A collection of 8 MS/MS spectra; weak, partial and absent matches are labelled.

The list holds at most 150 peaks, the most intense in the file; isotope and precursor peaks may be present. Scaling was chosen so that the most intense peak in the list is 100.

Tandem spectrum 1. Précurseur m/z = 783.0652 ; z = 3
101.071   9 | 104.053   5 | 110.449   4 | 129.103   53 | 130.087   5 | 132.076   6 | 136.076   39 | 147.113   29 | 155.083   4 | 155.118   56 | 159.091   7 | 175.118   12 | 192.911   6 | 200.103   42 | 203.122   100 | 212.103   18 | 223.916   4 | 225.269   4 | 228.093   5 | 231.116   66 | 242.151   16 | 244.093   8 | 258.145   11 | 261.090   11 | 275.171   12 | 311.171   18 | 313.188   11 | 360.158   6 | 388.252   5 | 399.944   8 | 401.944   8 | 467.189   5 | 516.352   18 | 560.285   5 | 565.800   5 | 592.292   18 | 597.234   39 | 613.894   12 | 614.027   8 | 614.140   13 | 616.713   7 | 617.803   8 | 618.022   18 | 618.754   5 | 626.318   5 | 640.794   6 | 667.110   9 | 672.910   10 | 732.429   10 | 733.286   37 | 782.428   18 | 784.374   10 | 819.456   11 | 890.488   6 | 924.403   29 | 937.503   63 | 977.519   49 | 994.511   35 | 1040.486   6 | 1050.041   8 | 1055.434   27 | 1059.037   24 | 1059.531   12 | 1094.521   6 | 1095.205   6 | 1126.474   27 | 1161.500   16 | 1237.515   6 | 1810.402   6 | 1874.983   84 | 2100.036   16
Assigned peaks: 101.071 [imm. Q] | 104.053 [imm. M] | 129.103 [y1-H2O] | 130.087 [y1-NH3] | 147.113 [y1] | 203.122 [a2] | 231.116 [b2] | 258.145 [y2-NH3] | 275.171 [y2] | 311.171 [int(PNV)] | 360.158 [b3] | 388.252 [y3] | 516.352 [y4] | 732.429 [y6] | 819.456 [y7] | 890.488 [y8] | 937.503 [y17²⁺] | 977.519 [y9] | 994.511 [y18²⁺] | 1050.041 [y19-H2O²⁺] | 1059.037 [y19²⁺] | 1059.531 [y19²⁺+i] | 2100.036 [y19-NH3]
Proposed peptide: VMENPNVTKDELSASTDKLQK
Confidence: very high, 99%
Backbone bonds with an ion: 11 of 20
Precursor neutral mass: 2346.174 Da

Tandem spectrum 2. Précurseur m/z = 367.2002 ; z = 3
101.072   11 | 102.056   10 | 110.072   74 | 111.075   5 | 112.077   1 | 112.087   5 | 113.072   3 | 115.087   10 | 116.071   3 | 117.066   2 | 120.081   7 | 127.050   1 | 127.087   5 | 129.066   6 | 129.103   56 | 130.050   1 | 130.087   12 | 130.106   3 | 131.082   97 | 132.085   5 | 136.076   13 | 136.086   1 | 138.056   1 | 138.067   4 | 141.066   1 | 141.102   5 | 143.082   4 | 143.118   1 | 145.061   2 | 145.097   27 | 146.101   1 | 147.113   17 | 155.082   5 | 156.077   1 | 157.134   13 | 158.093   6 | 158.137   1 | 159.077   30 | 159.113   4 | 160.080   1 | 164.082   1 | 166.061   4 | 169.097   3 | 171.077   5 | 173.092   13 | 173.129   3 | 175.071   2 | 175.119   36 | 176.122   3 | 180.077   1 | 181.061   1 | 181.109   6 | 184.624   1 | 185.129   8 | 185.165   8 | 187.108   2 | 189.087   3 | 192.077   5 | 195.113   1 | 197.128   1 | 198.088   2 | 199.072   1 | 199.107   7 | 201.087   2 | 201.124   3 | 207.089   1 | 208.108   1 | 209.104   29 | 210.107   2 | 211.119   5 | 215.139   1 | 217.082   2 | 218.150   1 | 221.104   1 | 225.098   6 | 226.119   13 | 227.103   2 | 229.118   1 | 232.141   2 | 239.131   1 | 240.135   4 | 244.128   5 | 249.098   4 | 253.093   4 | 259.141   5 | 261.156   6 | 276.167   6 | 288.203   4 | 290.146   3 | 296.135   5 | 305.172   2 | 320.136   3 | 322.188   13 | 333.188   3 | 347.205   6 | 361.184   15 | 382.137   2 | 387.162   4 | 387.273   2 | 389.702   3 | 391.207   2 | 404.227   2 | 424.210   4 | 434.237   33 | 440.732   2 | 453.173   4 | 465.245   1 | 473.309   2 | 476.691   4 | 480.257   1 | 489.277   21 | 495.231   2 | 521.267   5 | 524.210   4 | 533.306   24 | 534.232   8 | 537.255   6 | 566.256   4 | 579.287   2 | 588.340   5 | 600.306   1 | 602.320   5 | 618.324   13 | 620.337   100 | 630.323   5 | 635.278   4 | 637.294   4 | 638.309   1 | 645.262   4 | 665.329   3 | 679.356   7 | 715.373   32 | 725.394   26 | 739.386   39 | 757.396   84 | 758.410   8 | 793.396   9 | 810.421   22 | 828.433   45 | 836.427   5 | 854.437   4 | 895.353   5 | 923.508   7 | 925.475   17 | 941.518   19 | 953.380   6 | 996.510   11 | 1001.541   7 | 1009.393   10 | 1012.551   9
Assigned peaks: 110.072 [imm. H] | 111.075 [imm. H+i] | 112.087 [imm. R-NH3] | 131.082 [a2] | 132.085 [a2+i] | 141.066 [b2-H2O] | 145.097 [int(AT-CO)] | 146.101 [int(AT-CO)+i] | 155.082 [int(AT-H2O)] | 157.134 [int(AI-CO)] | 158.093 [y1-NH3] | 158.137 [int(AI-CO)+i] | 159.077 [b2] | 159.113 [int(SV-CO)] | 160.080 [b2+i] | 169.097 [int(SV-H2O)] | 173.092 [int(AT)] | 175.119 [y1] | 176.122 [y1+i] | 181.109 [int(AH-CO)] | 185.129 [int(AI)] | 187.108 [int(SV)] | 207.089 [int(HS-H2O)] | 209.104 [int(AH)] | 210.107 [int(AH)+i] | 225.098 [int(HS)] | 259.141 [y2-NH3] | 276.167 [y2] | 296.135 [int(AHS)] | 322.188 [int(IAH)] | 347.205 [y3] | 434.237 [y4] | 480.257 [b5] | 533.306 [y5] | 620.337 [y6] | 739.386 [y7-H2O] | 757.396 [y7] | 810.421 [y8-H2O] | 828.433 [y8] | 923.508 [y9-H2O] | 925.475 [b10] | 941.518 [y9] | 1012.551 [y10]
Proposed peptide: SAIAHSVSATR
Confidence: very high, 99%
Backbone bonds with an ion: 10 of 10
Precursor neutral mass: 1098.579 Da

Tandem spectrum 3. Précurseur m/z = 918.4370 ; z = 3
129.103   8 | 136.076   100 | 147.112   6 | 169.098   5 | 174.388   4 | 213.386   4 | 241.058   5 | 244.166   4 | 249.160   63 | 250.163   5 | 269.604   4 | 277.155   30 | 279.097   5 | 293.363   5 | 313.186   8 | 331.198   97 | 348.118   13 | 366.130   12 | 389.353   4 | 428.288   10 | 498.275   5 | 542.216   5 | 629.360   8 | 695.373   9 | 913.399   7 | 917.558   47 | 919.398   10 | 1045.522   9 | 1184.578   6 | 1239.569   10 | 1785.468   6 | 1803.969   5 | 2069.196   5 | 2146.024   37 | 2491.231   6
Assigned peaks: 129.103 [y1-H2O] | 136.076 [imm. Y] | 147.112 [y1] | 249.160 [a2] | 250.163 [a2+i] | 277.155 [b2] | 313.186 [y3-H2O] | 331.198 [y3] | 348.118 [int(YSD-H2O)] | 366.130 [int(YSD)] | 629.360 [y6]
Proposed peptide: IYSDEGPDNVQLHNDAQVEANIPSK
Confidence: low, 60%
Precursor neutral mass: 2752.289 Da

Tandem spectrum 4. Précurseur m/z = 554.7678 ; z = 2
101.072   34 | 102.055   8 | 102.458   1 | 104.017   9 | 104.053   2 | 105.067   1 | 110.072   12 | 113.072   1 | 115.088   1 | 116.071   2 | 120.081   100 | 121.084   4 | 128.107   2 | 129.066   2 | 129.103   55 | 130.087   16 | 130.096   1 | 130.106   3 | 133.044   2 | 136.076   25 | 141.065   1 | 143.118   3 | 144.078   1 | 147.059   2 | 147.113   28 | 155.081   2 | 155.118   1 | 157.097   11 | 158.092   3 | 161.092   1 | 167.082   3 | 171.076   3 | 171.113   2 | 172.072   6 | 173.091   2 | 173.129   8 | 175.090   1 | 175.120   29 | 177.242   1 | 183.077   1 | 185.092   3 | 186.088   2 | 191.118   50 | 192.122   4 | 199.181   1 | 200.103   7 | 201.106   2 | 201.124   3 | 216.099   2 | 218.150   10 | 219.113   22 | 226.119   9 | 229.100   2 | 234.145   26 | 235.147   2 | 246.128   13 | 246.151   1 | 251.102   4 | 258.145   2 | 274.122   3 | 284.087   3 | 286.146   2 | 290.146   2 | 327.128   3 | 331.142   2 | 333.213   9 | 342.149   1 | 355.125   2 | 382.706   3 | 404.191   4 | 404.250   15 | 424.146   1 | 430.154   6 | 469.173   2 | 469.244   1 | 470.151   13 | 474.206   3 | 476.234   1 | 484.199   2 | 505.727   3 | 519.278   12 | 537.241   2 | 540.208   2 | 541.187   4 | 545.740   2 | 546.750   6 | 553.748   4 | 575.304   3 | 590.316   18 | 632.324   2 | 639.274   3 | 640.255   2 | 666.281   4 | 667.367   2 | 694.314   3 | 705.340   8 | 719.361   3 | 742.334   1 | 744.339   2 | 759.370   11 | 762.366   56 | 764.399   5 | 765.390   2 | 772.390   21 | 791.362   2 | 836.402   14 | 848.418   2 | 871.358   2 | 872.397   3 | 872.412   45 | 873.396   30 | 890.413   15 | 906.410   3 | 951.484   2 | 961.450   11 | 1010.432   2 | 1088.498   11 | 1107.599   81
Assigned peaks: 101.072 [imm. Q] | 120.081 [imm. F] | 121.084 [imm. F+i] | 129.103 [y1-H2O] | 130.087 [y1-NH3] | 130.106 [y1-H2O+i] | 143.118 [int(AV-CO)] | 147.113 [y1] | 158.092 [int(QG-CO)] | 171.113 [int(AV)] | 186.088 [int(QG)] | 191.118 [a2] | 192.122 [a2+i] | 200.103 [int(AQ)] | 201.106 [int(AQ)+i] | 219.113 [b2] | 234.145 [y2] | 235.147 [y2+i] | 258.145 [int(AVS)] | 333.213 [y3] | 404.191 [b4] | 404.250 [y4] | 519.278 [y5] | 590.316 [y6] | 705.340 [y7] | 762.366 [y8] | 872.412 [y9-H2O] | 873.396 [y9-NH3] | 890.413 [y9] | 961.450 [y10]
Proposed peptide: FAQGDADAVSK
Confidence: very high, 99%
Backbone bonds with an ion: 10 of 10
Precursor neutral mass: 1107.521 Da

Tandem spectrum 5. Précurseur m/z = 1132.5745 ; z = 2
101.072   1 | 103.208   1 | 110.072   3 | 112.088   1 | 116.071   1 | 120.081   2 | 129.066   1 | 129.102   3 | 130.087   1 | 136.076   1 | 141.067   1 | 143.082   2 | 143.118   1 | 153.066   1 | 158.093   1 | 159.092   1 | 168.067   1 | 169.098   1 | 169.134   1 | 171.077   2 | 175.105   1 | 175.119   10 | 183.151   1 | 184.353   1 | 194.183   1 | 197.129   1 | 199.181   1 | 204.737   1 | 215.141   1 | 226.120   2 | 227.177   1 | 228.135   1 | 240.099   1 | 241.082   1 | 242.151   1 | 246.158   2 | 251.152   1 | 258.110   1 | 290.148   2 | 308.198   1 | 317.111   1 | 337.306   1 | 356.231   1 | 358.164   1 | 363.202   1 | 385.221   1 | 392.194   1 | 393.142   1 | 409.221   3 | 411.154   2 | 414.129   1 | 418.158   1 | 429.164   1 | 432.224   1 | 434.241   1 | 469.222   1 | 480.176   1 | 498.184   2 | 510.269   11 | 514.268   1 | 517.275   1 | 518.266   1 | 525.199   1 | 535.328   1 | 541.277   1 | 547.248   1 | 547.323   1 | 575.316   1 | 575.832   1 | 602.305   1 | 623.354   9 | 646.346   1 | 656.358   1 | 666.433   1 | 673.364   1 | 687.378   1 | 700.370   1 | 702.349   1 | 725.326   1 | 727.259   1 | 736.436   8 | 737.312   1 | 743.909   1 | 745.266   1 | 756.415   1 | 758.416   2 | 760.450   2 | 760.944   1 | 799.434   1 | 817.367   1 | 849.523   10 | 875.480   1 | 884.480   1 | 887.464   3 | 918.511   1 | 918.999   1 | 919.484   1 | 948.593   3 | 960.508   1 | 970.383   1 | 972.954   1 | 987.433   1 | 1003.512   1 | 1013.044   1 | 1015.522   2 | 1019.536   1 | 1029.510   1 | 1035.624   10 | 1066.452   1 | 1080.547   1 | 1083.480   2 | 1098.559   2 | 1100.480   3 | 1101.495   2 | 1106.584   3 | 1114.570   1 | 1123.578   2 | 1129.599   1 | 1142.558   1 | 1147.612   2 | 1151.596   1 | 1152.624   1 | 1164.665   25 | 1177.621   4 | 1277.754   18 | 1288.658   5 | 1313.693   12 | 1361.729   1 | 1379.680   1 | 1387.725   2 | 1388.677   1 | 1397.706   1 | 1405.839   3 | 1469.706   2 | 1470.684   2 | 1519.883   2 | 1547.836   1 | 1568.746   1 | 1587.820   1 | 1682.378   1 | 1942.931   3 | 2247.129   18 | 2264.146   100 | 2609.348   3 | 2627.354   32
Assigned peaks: 101.072 [imm. Q] | 112.088 [imm. R-NH3] | 136.076 [imm. Y] | 158.093 [y1-NH3] | 175.119 [y1] | 241.082 [b2] | 246.158 [y2] | 317.111 [int(SND)] | 356.231 [int(NKI)] | 392.194 [y3-NH3] | 409.221 [y3] | 411.154 [b4-H2O] | 418.158 [int(TSND)] | 429.164 [b4] | 498.184 [b5-H2O] | 510.269 [y4] | 623.354 [y5] | 727.259 [b7-H2O] | 736.436 [y6] | 745.266 [b7] | 760.450 [y13²⁺] | 849.523 [y7] | 948.593 [y8] | 960.508 [y17-NH3²⁺] | 970.383 [b9-NH3] | 1035.624 [y9] | 1100.480 [b10] | 1123.578 [precursor-H2O²⁺] | 1164.665 [y10] | 1277.754 [y11] | 1405.839 [y12] | 1519.883 [y13] | 2264.146 [precursor]
Proposed peptide: [Gln->pyro-Glu]-QESTSNDNKIESVLLLTYAR
Confidence: very high, 99%
Backbone bonds with an ion: 15 of 19
Precursor neutral mass: 2263.134 Da

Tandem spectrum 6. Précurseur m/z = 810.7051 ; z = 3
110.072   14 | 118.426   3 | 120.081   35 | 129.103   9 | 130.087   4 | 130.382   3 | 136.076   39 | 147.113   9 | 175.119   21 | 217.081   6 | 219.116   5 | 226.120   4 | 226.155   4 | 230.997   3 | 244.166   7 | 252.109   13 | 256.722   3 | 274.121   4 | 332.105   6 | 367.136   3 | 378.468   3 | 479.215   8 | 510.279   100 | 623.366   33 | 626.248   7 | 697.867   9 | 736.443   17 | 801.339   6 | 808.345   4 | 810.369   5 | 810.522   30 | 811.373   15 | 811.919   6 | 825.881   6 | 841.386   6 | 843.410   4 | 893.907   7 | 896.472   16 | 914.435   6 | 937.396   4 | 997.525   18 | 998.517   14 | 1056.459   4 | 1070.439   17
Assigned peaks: 110.072 [imm. H] | 120.081 [imm. F] | 175.119 [y1] | 217.081 [int(SE)] | 252.109 [b2] | 274.121 [int(C[Carbamidomethyl]I)] | 367.136 [b3] | 510.279 [y4] | 623.366 [y5] | 626.248 [b6] | 736.443 [y6] | 896.472 [y7] | 937.396 [b9-H2O] | 997.525 [y8] | 1070.439 [b10]
Proposed peptide: NHDATSLSEDFSETC[Carbamidomethyl]IIPTHR
Confidence: very high, 99%
Backbone bonds with an ion: 10 of 20
Precursor neutral mass: 2429.093 Da

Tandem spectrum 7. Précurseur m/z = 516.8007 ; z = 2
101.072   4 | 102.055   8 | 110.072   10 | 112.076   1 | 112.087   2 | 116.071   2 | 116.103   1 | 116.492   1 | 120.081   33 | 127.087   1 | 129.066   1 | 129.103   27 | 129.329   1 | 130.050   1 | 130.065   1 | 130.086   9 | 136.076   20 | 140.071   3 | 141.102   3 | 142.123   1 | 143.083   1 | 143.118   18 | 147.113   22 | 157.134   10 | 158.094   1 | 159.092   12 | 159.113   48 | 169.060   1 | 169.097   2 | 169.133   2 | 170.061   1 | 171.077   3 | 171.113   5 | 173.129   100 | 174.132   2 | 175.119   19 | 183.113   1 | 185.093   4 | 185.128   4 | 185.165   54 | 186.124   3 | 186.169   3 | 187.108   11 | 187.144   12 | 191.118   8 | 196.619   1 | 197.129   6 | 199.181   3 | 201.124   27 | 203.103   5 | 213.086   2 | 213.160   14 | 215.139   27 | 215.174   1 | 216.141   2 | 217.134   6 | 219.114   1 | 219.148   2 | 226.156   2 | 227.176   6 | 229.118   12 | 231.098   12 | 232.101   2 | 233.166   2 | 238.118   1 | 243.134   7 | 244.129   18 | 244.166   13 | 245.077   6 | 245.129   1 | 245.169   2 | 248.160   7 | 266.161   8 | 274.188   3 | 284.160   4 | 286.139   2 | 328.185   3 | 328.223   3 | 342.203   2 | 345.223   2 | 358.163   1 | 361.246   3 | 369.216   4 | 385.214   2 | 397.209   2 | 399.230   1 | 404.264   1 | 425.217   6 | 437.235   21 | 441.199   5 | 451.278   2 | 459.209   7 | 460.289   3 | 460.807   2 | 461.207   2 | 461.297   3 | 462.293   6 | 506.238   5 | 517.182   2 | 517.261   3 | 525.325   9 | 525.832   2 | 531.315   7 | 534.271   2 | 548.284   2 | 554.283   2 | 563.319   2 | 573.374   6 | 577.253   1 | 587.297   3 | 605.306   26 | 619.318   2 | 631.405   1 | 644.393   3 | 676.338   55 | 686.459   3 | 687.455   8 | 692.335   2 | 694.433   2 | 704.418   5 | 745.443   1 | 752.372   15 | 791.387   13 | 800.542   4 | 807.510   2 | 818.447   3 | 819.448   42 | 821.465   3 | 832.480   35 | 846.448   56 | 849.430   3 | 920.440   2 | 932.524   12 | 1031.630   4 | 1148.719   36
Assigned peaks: 102.055 [imm. E] | 129.103 [y1-H2O] | 130.086 [y1-NH3] | 147.113 [y1] | 185.165 [a2] | 186.169 [a2+i] | 213.160 [b2] | 248.160 [y2] | 328.185 [b3] | 361.246 [y3] | 462.293 [y4] | 704.418 [y6] | 819.448 [y7] | 932.524 [y8]
Proposed peptide: VLDELTLTK selected as M+1
Confidence: moderate, 80%
Precursor neutral mass: 1031.587 Da (M+1 peak)

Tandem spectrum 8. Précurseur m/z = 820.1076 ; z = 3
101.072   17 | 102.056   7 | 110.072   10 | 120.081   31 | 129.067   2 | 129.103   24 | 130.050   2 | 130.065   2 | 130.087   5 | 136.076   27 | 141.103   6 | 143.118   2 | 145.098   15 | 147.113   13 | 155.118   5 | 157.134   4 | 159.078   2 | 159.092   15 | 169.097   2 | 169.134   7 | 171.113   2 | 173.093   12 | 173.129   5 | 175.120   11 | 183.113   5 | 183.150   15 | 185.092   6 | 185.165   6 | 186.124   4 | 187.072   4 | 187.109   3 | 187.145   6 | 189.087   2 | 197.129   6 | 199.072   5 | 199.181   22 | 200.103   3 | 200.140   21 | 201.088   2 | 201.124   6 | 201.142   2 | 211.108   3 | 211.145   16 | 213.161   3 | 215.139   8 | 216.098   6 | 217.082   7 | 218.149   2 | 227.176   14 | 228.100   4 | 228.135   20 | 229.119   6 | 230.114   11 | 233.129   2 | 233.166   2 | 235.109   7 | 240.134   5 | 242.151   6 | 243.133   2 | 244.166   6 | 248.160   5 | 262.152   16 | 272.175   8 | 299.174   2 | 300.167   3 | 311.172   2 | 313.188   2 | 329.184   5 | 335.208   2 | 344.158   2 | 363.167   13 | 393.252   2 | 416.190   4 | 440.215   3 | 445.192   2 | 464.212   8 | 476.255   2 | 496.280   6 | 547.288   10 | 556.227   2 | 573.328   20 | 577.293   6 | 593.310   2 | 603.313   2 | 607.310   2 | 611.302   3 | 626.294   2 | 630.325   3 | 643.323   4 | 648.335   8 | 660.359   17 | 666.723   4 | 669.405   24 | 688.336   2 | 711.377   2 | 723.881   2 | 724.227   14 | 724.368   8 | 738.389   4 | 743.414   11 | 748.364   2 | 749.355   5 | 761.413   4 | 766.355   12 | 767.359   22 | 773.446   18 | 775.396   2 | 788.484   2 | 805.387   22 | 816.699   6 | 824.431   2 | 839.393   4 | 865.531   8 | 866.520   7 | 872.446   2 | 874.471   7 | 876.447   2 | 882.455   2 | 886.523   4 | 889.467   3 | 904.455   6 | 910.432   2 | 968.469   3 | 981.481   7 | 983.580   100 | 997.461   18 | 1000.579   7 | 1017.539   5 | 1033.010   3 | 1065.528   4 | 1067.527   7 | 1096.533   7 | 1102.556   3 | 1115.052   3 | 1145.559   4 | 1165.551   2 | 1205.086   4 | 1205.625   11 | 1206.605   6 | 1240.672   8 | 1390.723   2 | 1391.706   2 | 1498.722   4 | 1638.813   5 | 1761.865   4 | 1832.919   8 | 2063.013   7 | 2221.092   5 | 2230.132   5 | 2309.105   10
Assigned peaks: 101.072 [imm. Q] | 102.056 [imm. E] | 129.103 [y1-H2O] | 130.087 [y1-NH3] | 136.076 [imm. Y] | 147.113 [y1] | 235.109 [b2] | 240.134 [int(AAP)] | 311.172 [int(IQS-H2O)] | 313.188 [int(AQL)] | 329.184 [int(IQS)] | 363.167 [b3] | 445.192 [int(SEID)] | 476.255 [b4] | 547.288 [b5] | 573.328 [y5] | 630.325 [b6-H2O] | 643.323 [y6-NH3] | 648.335 [b6] | 660.359 [y6] | 743.414 [b7-H2O] | 761.413 [b7] | 773.446 [y7] | 872.446 [b8-NH3] | 886.523 [y8] | 889.467 [b8] | 983.580 [y9] | 1240.672 [y12]
Proposed peptide: YAQLATIQSEIDAAPLLSPTVEK
Confidence: very high, 99%
Backbone bonds with an ion: 14 of 22
Precursor neutral mass: 2457.301 Da

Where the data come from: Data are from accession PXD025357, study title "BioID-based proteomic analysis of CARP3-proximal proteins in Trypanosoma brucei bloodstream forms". Derived from Trypanosoma brucei. BioID streptavidin enrichment; short SDS-PAGE single band, reduction, alkylation, in-gel trypsin digest; nanoLC C18 108 min gradient on Q Exactive, positive mode, top-12 data-dependent HCD. Proteins were proteolysed with trypsin. Spectra were acquired on Q Exactive. Processing: isotope clusters collapsed and converted to charge 1; other peaks left as measured.